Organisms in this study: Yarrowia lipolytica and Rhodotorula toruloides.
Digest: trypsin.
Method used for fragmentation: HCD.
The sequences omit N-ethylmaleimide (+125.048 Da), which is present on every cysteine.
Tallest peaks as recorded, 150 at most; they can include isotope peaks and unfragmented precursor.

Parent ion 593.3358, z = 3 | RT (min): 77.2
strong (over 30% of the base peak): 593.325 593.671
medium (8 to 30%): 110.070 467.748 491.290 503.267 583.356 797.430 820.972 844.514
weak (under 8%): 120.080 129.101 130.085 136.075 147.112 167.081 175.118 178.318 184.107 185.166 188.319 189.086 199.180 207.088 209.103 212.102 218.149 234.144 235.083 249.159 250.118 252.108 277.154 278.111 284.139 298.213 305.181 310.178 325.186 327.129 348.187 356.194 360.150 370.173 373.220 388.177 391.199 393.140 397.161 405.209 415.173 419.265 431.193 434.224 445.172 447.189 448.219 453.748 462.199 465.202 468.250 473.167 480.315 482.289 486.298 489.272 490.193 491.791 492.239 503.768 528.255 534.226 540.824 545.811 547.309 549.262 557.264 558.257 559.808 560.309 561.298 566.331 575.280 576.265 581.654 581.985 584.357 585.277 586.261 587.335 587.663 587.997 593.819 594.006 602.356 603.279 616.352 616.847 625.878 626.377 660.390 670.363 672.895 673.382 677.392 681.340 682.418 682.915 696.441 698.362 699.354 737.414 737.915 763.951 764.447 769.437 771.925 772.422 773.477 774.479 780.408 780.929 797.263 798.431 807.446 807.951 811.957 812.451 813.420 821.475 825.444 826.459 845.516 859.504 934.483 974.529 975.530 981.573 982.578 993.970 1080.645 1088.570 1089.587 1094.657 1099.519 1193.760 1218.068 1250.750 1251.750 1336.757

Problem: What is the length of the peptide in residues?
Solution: Its length is 16 residues.

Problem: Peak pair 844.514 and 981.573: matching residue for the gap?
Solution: The interval measures 137.059 and matches histidine (H), residue mass 137.059.

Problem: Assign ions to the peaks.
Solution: 110.070 -> H immonium, 129.101 -> y1-H2O, 130.085 -> y1-NH3, 136.075 -> Y immonium, 147.112 -> y1, 209.103 -> y4-NH3++, 218.149 -> y2, 235.083 -> b2-NH3, 249.159 -> int. YI-CO, 250.118 -> int. NY-CO, 252.108 -> b2, 277.154 -> int. YI, 278.111 -> int. NY, 284.139 -> b5-H2O++, 298.213 -> int. ALL, 305.181 -> y3, 391.199 -> int. NYI, 397.161 -> b3-H2O, 415.173 -> b3, 434.224 -> y4, 448.219 -> int. NYIG, 467.748 -> b8++, 468.250 -> b8++ isotope, 482.289 -> y9-H2O++, 491.290 -> y9++, 491.791 -> y9++ isotope, 503.267 -> b9++, 503.768 -> b9++ isotope, 528.255 -> b4, 540.824 -> y10++, 547.309 -> y5, 559.808 -> b10++, 560.309 -> b10++ isotope, 585.277 -> b5, 587.335 -> precursor-H2O+++, 587.663 -> precursor-NH3+++, 587.997 -> precursor-NH3+++ isotope, 616.352 -> b11++, 625.878 -> y12++, 626.377 -> y12++ isotope, 660.390 -> y6, 670.363 -> a6, 672.895 -> b12++, 681.340 -> b6-NH3, 682.418 -> y13++, 682.915 -> y13++ isotope, 698.362 -> b6, 737.414 -> b13++, 737.915 -> b13++ isotope, 763.951 -> y14++, 764.447 -> y14++ isotope, 769.437 -> a7, 771.925 -> b14-H2O++, 772.422 -> b14-H2O++ isotope, 773.477 -> y7, 774.479 -> y7 isotope, 780.408 -> b7-NH3, 780.929 -> b14++, 797.430 -> b7, 798.431 -> b7 isotope, 807.446 -> b15-H2O++, 807.951 -> b15-H2O++ isotope, 812.451 -> y15-NH3++, 820.972 -> y15++, 821.475 -> y15++ isotope, 844.514 -> y8, 845.516 -> y8 isotope, 934.483 -> b8, 981.573 -> y9, 982.578 -> y9 isotope, 1080.645 -> y10, 1250.750 -> y12, 1251.750 -> y12 isotope

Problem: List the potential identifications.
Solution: HNYIGLVHALLLESAK
Est. probability: 99%

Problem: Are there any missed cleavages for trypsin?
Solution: None.

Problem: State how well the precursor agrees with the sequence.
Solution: Error -1.7 ppm vs. calculated m/z 593.3368.

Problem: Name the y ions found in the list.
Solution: y1, y2, y3, y4, y5, y6, y7, y8, y9, y10, y12, y13, y14 and y15.

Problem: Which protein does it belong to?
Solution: Ubiquitin carboxyl-terminal hydrolase (FGENESH: predicted gene_6.153, A0A0K3CFT2, Rhodotorula toruloides), residues 280 to 295; it is shared, with other genes numbering 1.